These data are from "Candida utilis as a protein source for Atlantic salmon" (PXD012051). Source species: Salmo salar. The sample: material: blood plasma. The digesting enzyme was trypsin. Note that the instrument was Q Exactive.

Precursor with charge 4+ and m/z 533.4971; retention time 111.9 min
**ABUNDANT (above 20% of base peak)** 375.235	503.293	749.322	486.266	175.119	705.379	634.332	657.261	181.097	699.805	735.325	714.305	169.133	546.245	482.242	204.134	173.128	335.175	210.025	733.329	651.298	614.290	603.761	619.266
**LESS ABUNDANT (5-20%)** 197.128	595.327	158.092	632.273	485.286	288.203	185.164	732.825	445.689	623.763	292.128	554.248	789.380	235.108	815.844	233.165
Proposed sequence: YQDFLGKEYMIAMQSLR plus a calcium ion in place of two protons (+37.947 Da), site not determined - very likely
Explained peaks:
y1-NH3 158.092
y1 175.119
y2 288.203
b2 292.128
y3 375.235
y4-H2O 485.286
y4-NH3 486.266
y4 503.293
y5 634.332
b10²⁺ 657.261
y6 705.379
y12²⁺ 732.825
y12²⁺+i 733.329
b12²⁺ 749.322
y13²⁺ 789.380